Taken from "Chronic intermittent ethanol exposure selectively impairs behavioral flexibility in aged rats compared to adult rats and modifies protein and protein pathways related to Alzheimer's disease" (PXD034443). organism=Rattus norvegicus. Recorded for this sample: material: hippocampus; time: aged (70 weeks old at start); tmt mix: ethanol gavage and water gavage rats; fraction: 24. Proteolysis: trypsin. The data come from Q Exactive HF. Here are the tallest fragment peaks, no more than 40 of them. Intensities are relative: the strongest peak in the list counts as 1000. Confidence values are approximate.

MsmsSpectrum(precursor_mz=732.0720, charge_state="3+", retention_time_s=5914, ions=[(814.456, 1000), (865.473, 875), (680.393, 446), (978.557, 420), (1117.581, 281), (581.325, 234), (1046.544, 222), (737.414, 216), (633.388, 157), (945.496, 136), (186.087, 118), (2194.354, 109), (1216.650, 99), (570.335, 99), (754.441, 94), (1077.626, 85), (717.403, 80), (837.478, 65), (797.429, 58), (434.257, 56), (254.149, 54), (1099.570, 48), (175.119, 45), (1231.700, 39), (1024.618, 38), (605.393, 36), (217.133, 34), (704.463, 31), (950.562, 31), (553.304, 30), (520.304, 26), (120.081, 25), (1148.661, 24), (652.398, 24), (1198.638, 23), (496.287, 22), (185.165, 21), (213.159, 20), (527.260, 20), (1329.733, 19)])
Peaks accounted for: 120.08 imm. F; 175.12 y1; 185.17 int LV-CO; 186.09 int GQ; 213.16 int LV; 434.26 b1; 496.29 y5-NH3; 527.26 int PFGPGA; 553.30 y6-NH3; 570.34 y6; 581.33 b2; 652.40 a3; 680.39 b3; 717.40 y7; 737.41 b4; 797.43 y8-NH3; 814.46 y8; 837.48 a5; 865.47 b5; 945.50 y9; 950.56 a6; 978.56 b6; 1046.54 y10; 1077.63 b7; 1099.57 y11-H2O; 1117.58 y11; 1148.66 b8; 1198.64 y12-H2O; 1216.65 y12; 1231.70 b9-H2O; 1329.73 y13
Peptide: [+304.2071]-EFVGQLVATMPFGPGALR (confidence 0.99)
Molecular formula: C95[13C]7H161N23[15N]2O26S
Share of listed intensity explained: 89%